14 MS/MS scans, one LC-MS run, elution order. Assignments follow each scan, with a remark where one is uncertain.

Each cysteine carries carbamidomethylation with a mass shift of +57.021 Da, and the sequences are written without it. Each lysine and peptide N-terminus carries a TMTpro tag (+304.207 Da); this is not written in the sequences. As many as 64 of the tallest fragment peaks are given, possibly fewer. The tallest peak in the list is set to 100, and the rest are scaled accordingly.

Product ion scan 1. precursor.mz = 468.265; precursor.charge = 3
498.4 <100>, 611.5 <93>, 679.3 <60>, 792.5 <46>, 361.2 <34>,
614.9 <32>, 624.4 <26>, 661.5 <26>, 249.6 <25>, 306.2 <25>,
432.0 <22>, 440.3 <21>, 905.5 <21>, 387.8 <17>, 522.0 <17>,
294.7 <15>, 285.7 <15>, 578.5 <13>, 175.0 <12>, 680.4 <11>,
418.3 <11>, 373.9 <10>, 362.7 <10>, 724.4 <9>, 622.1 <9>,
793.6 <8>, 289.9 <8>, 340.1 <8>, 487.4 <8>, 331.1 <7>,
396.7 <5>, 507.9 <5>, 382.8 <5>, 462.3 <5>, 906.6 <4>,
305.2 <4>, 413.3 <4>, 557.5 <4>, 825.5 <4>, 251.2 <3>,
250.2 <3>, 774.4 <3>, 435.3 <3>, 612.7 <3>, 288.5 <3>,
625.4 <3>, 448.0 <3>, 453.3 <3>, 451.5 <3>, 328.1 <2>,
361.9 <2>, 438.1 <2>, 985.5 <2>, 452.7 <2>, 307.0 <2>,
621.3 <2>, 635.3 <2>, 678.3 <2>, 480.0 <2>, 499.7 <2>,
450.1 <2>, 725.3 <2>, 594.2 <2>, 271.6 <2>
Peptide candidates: {"LCTILHADR": 0.99}
Calculated monoisotopic mass: 1401.7723 Da
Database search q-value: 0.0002
From protein: Rod cGMP-specific 3',5'-cyclic phosphodiesterase subunit beta (Pde6b, P23440)
Location: 83-91
Protein's organism: Mus musculus
Residues the ladder does not order: none
Fragment assignments: {"y1": 175.0, "y3": 361.2, "y4": 498.4, "y4(2+)": 249.6, "y5(2+)": 306.2, "y6": 724.4, "y6(2+)": 362.7, "y7": 825.5, "y7(2+)": 413.3, "y8": 985.5, "b1": 418.3, "b3": 679.3, "b4": 792.5, "b5": 905.5, "b5(2+)": 453.3, "b6(2+)": 522.0, "b7(2+)": 557.5, "b8(2+)": 614.9, "b4-H2O(2+)": 387.8, "b3 isotope": 680.4, "y6 isotope": 725.3, "b4 isotope": 793.6, "b5 isotope": 906.6}

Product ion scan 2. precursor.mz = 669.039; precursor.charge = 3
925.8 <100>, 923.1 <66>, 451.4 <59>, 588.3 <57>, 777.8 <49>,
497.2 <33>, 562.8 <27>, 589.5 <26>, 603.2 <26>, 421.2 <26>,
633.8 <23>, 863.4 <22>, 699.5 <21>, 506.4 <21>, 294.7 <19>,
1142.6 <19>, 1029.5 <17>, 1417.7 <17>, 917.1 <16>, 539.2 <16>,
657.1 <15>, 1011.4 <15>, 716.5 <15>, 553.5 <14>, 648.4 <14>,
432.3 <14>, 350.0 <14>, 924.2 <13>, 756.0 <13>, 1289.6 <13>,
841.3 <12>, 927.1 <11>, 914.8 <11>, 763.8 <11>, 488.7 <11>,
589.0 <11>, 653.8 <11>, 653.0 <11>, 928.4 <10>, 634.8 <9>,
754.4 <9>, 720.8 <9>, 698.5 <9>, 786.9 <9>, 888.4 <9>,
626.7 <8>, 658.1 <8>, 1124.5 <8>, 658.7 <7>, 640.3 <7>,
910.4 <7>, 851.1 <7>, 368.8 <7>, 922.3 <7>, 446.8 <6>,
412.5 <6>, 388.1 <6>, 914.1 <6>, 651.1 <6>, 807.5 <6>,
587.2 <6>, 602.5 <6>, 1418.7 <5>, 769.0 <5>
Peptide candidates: {"SFSQSSTLFQHK": 0.99}
Calculated monoisotopic mass: 2004.0926 Da
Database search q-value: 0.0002
Residues the ladder does not order: F2-Q4
Fragment assignments: {"y1": 451.4, "y2": 588.3, "y2(2+)": 294.7, "y3": 716.5, "y4": 863.4, "y4(2+)": 432.3, "y5(2+)": 488.7, "y8(2+)": 626.7, "y11(2+)": 807.5, "b4": 754.4, "b5": 841.3, "b6": 928.4, "b7": 1029.5, "b8": 1142.6, "b9": 1289.6, "b10": 1417.7, "b11(2+)": 777.8, "y3-NH3": 699.5, "b6-H2O": 910.4, "b7-H2O": 1011.4, "b7-H2O(2+)": 506.4, "b8-H2O": 1124.5, "b8-H2O(2+)": 562.8, "b11-H2O(2+)": 769.0, "b2 or y6(2+)": 539.2, "b10 isotope": 1418.7}

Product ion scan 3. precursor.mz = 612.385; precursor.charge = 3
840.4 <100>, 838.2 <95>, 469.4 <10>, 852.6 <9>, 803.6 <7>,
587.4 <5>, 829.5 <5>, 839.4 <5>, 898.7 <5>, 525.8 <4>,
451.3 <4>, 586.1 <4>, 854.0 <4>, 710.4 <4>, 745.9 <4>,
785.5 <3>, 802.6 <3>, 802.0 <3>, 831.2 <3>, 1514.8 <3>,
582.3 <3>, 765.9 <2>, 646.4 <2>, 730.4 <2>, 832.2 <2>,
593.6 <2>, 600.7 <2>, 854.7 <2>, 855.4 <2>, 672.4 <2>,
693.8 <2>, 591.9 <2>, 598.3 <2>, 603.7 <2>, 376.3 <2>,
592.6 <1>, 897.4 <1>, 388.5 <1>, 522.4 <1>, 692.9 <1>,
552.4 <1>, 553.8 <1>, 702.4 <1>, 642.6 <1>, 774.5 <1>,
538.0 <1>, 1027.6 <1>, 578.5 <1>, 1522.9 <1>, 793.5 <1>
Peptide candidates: {"AKEILQQALRG": 0.90}
Calculated monoisotopic mass: 1834.1286 Da
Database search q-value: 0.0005
From protein: Retinol-binding protein 3 (Rbp3, P49194)
Location: 1224-1234
Protein's organism: Mus musculus
Residues the ladder does not order: R10-G11
Fragment assignments: {"y6": 672.4, "y7": 785.5, "y8": 898.7, "y9": 1027.6, "y10(2+)": 730.4, "b3(2+)": 469.4, "b4(2+)": 525.8, "b5(2+)": 582.3, "b6(2+)": 646.4, "b7(2+)": 710.4, "b8(2+)": 745.9, "b9(2+)": 802.6}

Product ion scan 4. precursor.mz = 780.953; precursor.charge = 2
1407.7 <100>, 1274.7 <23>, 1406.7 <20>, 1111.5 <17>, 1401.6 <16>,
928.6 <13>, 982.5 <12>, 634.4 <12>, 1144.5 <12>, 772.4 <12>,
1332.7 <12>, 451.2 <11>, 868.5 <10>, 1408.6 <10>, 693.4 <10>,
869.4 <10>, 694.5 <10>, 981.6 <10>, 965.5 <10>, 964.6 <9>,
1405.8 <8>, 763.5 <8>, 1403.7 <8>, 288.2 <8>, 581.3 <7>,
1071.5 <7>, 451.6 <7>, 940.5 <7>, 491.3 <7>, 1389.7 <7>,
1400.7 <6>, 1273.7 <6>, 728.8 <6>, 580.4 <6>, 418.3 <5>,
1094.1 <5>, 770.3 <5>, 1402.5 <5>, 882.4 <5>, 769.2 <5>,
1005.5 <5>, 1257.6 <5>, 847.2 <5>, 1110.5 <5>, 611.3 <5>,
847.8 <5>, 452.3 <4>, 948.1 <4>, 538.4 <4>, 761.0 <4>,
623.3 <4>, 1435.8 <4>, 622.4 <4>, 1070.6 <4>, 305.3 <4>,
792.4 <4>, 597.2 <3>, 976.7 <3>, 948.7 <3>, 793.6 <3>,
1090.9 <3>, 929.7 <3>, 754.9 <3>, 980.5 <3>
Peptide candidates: {"GEMFVLEK": 0.90}
Calculated monoisotopic mass: 1559.8878 Da
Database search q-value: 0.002
From protein: Beta-crystallin B1 (Crybb1, Q9WVJ5)
Location: 109-116
Protein's organism: Mus musculus
Residues the ladder does not order: G1-E2
Fragment assignments: {"y1": 451.2, "y2": 580.4, "y3": 693.4, "y4": 792.4, "y6": 1070.6, "b2": 491.3, "b3": 622.4, "b4": 769.2, "b5": 868.5, "b6": 981.6, "b7": 1110.5}

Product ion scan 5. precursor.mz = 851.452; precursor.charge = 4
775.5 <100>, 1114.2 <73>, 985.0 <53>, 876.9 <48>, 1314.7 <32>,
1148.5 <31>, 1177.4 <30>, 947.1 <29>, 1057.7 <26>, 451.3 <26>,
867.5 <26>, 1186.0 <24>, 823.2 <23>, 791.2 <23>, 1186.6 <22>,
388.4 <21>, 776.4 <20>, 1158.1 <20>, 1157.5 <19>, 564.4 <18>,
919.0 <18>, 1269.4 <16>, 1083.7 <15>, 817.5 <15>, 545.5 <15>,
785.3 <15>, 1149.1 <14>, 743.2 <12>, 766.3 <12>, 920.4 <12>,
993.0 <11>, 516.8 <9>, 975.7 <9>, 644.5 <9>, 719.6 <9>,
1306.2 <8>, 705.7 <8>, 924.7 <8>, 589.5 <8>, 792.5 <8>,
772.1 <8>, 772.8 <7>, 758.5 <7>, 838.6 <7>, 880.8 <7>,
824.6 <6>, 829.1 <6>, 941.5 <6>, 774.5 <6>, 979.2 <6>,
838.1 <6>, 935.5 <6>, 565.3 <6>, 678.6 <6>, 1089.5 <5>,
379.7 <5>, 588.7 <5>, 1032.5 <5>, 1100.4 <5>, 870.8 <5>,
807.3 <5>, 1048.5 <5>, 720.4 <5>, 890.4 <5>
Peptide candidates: {"IIIFEQENFQGHSHELSGPCPNLK": 0.99}
Calculated monoisotopic mass: 3401.7687 Da
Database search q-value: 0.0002
From protein: Beta-crystallin B2 (Crybb2, P62696)
Location: 19-42
Protein's organism: Mus musculus
Residues the ladder does not order: I1-I3, F4-Q10, H12-S13
Fragment assignments: {"y1": 451.3, "y2": 564.4, "y3": 678.6, "y4": 775.5, "y4(2+)": 388.4, "y5": 935.5, "y6": 1032.5, "y6(2+)": 516.8, "y7": 1089.5, "y7(2+)": 545.5, "y13(2+)": 890.4, "y14(2+)": 919.0, "b3": 644.5, "b13(2+)": 924.7, "b14(2+)": 993.0, "b15(2+)": 1057.7, "b15(3+)": 705.7, "b16(2+)": 1114.2, "b17(2+)": 1157.5, "b18(2+)": 1186.0, "b20(2+)": 1314.7, "b20(3+)": 876.9, "b23(3+)": 985.0, "y4-NH3": 758.5, "b17-H2O(2+)": 1148.5, "b16(3+) or y17(3+)": 743.2, "b18(3+) or b4": 791.2, "b5 or y21(3+)": 920.4, "y2 isotope": 565.3, "y4 isotope": 776.4}

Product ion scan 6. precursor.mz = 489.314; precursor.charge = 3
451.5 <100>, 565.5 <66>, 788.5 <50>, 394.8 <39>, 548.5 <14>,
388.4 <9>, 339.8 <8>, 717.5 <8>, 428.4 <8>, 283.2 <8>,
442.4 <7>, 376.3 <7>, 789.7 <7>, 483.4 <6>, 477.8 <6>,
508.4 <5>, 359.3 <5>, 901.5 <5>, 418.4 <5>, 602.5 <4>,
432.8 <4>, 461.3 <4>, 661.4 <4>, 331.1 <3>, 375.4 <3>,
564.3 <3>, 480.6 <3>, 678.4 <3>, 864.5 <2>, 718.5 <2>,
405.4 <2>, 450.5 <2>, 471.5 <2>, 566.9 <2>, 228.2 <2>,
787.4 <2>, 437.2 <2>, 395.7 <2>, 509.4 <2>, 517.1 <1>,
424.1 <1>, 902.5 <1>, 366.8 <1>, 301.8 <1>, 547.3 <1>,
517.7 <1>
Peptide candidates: {"ALLDALNK": 0.99}
Calculated monoisotopic mass: 1464.9161 Da
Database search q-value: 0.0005
From protein: Regulator of G-protein signaling 9-binding protein (Rgs9bp, Q148R9)
Location: 8-15
Protein's organism: Mus musculus
Residues the ladder does not order: none
Fragment assignments: {"y2": 565.5, "y2(2+)": 283.2, "y3": 678.4, "y3(2+)": 339.8, "y4(2+)": 375.4, "y5": 864.5, "y5(2+)": 432.8, "b1": 376.3, "b3": 602.5, "b4": 717.5, "b4(2+)": 359.3, "b5": 788.5, "b5(2+)": 394.8, "b6": 901.5, "b7(2+)": 508.4, "y2-NH3": 548.5, "y3-NH3": 661.4, "b6-H2O(2+)": 442.4, "b6(2+) or y1": 451.5, "b4 isotope": 718.5, "b5 isotope": 789.7, "b6 isotope": 902.5}

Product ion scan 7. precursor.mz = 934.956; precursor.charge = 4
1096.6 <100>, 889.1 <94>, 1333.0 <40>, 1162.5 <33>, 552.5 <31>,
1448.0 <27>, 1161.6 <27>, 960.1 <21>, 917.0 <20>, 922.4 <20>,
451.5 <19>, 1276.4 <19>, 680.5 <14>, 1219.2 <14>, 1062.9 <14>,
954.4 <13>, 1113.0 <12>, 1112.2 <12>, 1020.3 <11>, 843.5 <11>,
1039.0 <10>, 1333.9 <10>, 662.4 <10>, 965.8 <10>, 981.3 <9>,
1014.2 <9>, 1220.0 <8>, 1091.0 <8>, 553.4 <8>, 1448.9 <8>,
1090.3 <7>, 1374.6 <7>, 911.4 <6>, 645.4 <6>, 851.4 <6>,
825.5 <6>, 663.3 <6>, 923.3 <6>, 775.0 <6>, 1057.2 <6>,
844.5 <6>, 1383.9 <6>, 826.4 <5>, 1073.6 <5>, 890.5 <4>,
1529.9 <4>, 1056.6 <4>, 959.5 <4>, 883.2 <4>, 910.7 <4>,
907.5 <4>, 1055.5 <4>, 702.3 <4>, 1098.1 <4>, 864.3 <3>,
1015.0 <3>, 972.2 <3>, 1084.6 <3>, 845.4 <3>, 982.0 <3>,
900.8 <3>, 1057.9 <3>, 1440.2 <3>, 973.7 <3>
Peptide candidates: {"IANVPNTEEDEHFCDFVDNLTEYQTK": 0.99}
Calculated monoisotopic mass: 3735.7860 Da
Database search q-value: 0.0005
From protein: Rod cGMP-specific 3',5'-cyclic phosphodiesterase subunit alpha (Pde6a, P27664)
Location: 150-175
Protein's organism: Mus musculus
Residues the ladder does not order: I1-V4, P5-C14, D15-F16, T21-E22
Fragment assignments: {"y1": 451.5, "y2": 552.5, "y3": 680.5, "y4": 843.5, "y6": 1073.6, "y12(2+)": 889.1, "b4": 702.3, "b14(2+)": 981.3, "b16(2+)": 1112.2, "b17(2+)": 1161.6, "b18(2+)": 1219.2, "b19(2+)": 1276.4, "b20(2+)": 1333.0, "b22(2+)": 1448.0, "y3-H2O": 662.4, "y4-H2O": 825.5, "y6-NH3": 1056.6, "y13-H2O(2+)": 960.1, "y2 isotope": 553.4, "y4 isotope": 844.5}

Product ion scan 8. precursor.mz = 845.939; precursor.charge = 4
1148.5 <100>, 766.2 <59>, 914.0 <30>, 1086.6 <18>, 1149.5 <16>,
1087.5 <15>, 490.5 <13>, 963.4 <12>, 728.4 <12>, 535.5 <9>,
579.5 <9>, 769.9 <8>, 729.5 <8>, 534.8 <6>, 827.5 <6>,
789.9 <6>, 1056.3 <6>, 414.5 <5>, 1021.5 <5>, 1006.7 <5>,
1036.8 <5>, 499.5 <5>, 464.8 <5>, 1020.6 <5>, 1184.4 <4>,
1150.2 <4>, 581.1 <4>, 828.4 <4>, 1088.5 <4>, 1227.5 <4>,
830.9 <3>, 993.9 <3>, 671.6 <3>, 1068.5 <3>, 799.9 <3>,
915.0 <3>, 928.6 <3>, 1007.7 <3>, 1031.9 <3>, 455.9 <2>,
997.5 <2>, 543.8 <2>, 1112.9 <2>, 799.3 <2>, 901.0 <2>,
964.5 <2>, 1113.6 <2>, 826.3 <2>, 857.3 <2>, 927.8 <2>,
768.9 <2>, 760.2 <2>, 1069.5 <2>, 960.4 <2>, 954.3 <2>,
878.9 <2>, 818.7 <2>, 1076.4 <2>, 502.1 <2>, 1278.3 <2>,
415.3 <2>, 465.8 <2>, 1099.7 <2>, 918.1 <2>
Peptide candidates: {"EFFVTSAPWSVIDQQAIHPELNGATYR": 0.99}
Calculated monoisotopic mass: 3379.7162 Da
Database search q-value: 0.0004
From protein: C-terminal-binding protein 2 (Ctbp2, P56546)
Location: 360-386
Protein's organism: Mus musculus
Residues the ladder does not order: E1-F3, S6-A7, P8-W9, V11-I17, H18-R27
Fragment assignments: {"y10(2+)": 579.5, "y17(2+)": 963.4, "y18(2+)": 1006.7, "y20(2+)": 1148.5, "y20(3+)": 766.2, "b3": 728.4, "b4": 827.5, "b5": 928.6, "b7": 1086.6, "b4 isotope": 828.4, "b7 isotope": 1087.5}

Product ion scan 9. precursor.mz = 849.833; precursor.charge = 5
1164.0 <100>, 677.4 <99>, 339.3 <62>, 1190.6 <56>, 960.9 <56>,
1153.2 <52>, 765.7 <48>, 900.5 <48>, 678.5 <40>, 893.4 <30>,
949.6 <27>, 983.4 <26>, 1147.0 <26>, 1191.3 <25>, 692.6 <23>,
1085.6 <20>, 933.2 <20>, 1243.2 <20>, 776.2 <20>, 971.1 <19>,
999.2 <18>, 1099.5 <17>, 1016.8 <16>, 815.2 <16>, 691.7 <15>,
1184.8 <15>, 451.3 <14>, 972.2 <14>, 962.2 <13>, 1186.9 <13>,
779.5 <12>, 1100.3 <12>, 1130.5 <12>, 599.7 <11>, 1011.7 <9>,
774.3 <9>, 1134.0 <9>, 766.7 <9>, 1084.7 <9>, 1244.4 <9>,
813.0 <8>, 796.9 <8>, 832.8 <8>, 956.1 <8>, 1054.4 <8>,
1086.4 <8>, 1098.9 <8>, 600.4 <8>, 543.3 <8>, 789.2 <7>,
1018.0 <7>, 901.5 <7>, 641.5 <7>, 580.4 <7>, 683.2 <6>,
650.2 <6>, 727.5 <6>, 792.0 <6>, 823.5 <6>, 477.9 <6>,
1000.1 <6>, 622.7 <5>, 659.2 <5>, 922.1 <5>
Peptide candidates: {"CSEGSFLLTTFPRPVTVEPMDQLDDEEGLPEK": 0.90}
Calculated monoisotopic mass: 4244.1154 Da
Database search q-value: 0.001
From protein: Non-POU domain-containing octamer-binding protein (Nono, Q99K48)
Location: 210-241
Protein's organism: Mus musculus
Residues the ladder does not order: C1-L7, T9-F11, P12-V15, T16-V17, P19-L29
Fragment assignments: {"y1": 451.3, "y2": 580.4, "y3": 677.4, "y3(2+)": 339.3, "y14(2+)": 960.9, "y21(3+)": 900.5, "y24(3+)": 1016.8, "y25(3+)": 1054.4, "b7": 1085.6, "b15(2+)": 999.2, "b17(2+)": 1099.5, "b18(2+)": 1164.0, "y3 isotope": 678.5, "b7 isotope": 1086.4}

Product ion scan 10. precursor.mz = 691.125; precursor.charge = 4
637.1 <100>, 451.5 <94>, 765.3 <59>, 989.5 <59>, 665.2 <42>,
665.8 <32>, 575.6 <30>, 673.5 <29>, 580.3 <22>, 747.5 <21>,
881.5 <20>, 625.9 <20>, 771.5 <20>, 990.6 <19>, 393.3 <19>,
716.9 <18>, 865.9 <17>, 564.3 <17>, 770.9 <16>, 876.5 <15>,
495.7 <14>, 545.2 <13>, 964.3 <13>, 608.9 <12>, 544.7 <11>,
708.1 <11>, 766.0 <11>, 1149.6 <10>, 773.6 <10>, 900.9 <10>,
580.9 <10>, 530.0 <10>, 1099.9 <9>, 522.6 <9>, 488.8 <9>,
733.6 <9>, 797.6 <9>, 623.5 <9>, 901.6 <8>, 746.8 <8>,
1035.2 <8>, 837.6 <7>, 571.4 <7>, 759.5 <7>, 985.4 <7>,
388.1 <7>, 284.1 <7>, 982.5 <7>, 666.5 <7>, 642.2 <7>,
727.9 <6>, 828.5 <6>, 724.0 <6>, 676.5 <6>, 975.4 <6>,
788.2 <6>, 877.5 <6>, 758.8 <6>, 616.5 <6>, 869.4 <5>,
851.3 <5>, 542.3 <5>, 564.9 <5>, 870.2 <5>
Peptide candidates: {"GNVPSSELQIYTWMDATLK": 0.99}
Calculated monoisotopic mass: 2760.4653 Da
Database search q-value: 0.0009
Residues the ladder does not order: G1-V3, P4-S5, S6-L8, I10-T12, W13-T17
Fragment assignments: {"y1": 451.5, "y10(2+)": 773.6, "y11(2+)": 837.6, "b3": 575.6, "b5": 759.5, "b9(2+)": 608.9, "b12(2+)": 797.6, "b17(2+)": 1099.9, "y9-H2O(2+)": 708.1, "b10(2+) or y3": 665.2}

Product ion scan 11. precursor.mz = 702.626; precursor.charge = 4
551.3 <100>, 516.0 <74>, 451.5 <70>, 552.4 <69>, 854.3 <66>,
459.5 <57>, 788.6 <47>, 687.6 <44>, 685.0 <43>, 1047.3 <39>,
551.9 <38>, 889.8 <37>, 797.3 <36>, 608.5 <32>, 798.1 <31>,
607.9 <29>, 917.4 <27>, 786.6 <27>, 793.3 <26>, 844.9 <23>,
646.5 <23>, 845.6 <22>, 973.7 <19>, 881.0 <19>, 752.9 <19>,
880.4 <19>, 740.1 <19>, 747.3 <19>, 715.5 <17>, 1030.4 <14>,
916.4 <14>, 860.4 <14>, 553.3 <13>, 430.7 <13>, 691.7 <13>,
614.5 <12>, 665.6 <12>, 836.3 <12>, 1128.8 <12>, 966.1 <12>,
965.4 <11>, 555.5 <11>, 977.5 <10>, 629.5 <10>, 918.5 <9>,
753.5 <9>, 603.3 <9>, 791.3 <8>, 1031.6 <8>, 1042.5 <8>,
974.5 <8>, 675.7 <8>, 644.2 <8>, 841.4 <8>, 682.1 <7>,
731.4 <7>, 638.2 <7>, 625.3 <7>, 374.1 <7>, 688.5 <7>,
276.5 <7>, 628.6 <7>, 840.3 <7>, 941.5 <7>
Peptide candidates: {"ANQELGLALDSWDLDFYTK": 0.99}
Calculated monoisotopic mass: 2806.4675 Da
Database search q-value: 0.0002
From protein: Phosphoribosylformylglycinamidine synthase (Pfas, Q5SUR0)
Location: 187-205
Protein's organism: Mus musculus
Residues the ladder does not order: A1-E4, S11-W12, D13-L14
Fragment assignments: {"y1": 451.5, "y3": 715.5, "y5": 977.5, "y7(2+)": 603.3, "y9(2+)": 740.1, "y10(2+)": 797.3, "y11(2+)": 854.3, "y12(2+)": 889.8, "b4": 747.3, "b5": 860.4, "b6": 917.4, "b7": 1030.4, "b9(2+)": 607.9, "b10(2+)": 665.6, "b14(2+)": 916.4, "b15(2+)": 973.7, "b16(2+)": 1047.3, "b17(2+)": 1128.8, "b6 isotope": 918.5, "b7 isotope": 1031.6}

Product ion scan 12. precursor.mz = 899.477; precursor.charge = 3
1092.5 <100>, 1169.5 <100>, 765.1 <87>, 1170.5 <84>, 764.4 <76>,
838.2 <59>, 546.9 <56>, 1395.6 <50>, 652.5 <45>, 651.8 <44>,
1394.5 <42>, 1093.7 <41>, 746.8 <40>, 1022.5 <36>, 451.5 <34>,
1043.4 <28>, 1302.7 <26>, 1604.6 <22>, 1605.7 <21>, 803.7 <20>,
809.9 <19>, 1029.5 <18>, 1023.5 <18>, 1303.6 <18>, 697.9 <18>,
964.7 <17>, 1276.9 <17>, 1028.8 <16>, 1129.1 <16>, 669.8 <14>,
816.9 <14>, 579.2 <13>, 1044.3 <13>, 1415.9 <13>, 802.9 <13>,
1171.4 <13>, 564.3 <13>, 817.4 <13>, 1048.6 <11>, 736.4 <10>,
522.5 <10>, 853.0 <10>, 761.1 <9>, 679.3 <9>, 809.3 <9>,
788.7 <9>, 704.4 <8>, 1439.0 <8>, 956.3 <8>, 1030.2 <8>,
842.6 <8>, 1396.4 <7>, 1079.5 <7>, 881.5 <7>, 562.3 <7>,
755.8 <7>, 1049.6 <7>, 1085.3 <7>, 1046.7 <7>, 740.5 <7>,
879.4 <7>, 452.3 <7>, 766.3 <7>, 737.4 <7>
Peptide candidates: {"FMYFEFPQPLPVCGDIK": 0.99}
Calculated monoisotopic mass: 2695.4039 Da
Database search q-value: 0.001
From protein: Phosphatidylinositol 3,4,5-trisphosphate 3-phosphatase and dual-specificity protein phosphatase PTEN (Pten, O08586)
Location: 238-254
Protein's organism: Mus musculus
Residues the ladder does not order: F1-E5, P7-Q8, P11-C13
Fragment assignments: {"y1": 451.5, "y2": 564.3, "y3": 679.3, "y4": 736.4, "y7": 1092.5, "y7(2+)": 546.9, "y9": 1302.7, "y9(2+)": 651.8, "y11(2+)": 764.4, "y12(2+)": 838.2, "b5": 1022.5, "b6": 1169.5, "b8": 1394.5, "b8(2+)": 697.9, "b9(2+)": 746.8, "b10": 1604.6, "b10(2+)": 802.9, "y5-NH3": 879.4, "y15-H2O(2+)": 1048.6, "b11-H2O(2+)": 842.6, "b5 isotope": 1023.5, "y7 isotope": 1093.7, "b6 isotope": 1170.5, "y9 isotope": 1303.6, "b10 isotope": 1605.7}

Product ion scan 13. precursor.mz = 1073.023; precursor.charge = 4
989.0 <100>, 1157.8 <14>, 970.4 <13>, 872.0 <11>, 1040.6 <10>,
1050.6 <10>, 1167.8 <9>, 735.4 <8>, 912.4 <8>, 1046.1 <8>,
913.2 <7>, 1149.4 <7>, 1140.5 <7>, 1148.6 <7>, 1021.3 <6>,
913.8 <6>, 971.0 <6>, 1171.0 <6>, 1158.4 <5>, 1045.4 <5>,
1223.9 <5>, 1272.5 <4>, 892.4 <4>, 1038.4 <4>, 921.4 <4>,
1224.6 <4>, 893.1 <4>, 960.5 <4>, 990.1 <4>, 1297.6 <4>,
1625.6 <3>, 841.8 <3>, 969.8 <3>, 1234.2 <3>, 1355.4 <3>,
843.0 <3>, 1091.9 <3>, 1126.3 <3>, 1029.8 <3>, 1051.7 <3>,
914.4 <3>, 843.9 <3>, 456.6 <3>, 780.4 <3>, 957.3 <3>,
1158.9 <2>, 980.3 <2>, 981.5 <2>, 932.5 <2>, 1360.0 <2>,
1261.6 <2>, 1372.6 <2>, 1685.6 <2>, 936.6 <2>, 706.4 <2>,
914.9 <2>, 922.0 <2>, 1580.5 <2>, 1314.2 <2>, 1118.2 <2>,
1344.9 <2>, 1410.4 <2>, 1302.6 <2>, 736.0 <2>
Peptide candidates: {"AMNNPDDDDDDYGTIDELPPDSLITLVQPELPTLSR": 0.60}
Fragment assignments: {"y8": 912.4, "y9": 1040.6, "y18(2+)": 989.0, "y22(2+)": 1223.9, "b4": 735.4, "b12": 1685.6, "b13(2+)": 872.0, "b18(2+)": 1157.8}

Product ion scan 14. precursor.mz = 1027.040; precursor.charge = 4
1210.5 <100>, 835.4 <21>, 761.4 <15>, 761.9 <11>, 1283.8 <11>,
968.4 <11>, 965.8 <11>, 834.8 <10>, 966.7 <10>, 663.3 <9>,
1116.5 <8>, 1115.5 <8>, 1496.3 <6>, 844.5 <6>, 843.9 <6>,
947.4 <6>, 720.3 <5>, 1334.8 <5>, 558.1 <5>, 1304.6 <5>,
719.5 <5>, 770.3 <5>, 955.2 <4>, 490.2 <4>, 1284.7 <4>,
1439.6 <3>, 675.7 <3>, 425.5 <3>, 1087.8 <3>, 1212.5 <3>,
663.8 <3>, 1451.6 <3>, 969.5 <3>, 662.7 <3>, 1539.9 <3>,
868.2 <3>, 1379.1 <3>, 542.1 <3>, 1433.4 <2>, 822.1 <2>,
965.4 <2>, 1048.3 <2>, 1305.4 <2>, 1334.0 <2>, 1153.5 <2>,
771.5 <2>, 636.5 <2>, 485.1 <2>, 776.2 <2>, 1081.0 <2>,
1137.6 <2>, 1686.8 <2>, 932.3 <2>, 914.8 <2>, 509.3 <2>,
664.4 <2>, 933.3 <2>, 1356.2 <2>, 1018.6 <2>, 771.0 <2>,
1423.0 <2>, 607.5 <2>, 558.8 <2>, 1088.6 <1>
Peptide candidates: {"LGDNTYPFLLTFPDYLPCSVMLQPAPQDVGK": 0.90}
Calculated monoisotopic mass: 4104.1237 Da
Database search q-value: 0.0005
From protein: S-arrestin (Sag, P20443)
Location: 112-142
Protein's organism: Mus musculus
Residues the ladder does not order: L1-Y6, P7-F8, P13-L16, P17-Q23, P24-A25, P26-K31
Fragment assignments: {"y6": 947.4, "y8": 1115.5, "y15(2+)": 965.8, "y19(2+)": 1210.5, "y20(2+)": 1283.8, "y21(2+)": 1334.0, "b6": 968.4, "b8": 1212.5, "b9(2+)": 663.3, "b11": 1539.9, "b12": 1686.8, "y2-H2O": 490.2, "b11-H2O(2+)": 761.4, "b6 isotope": 969.5}

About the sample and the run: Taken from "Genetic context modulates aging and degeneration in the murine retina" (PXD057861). The sample comes from Mus musculus. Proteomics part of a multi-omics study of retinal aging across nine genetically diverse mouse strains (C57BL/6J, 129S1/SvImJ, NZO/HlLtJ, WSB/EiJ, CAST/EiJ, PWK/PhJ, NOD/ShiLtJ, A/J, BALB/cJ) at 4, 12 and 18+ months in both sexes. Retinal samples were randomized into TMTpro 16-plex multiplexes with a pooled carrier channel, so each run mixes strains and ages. The sample: material: retina; mixed conditions: nine mouse strains at 4, 12 and 18 months, both sexes, plus pooled carrier channel. Digestion protease: trypsin. Recorded with CID fragmentation (instrument: Orbitrap Eclipse). Expect fragment mass errors of up to 0.5 m/z.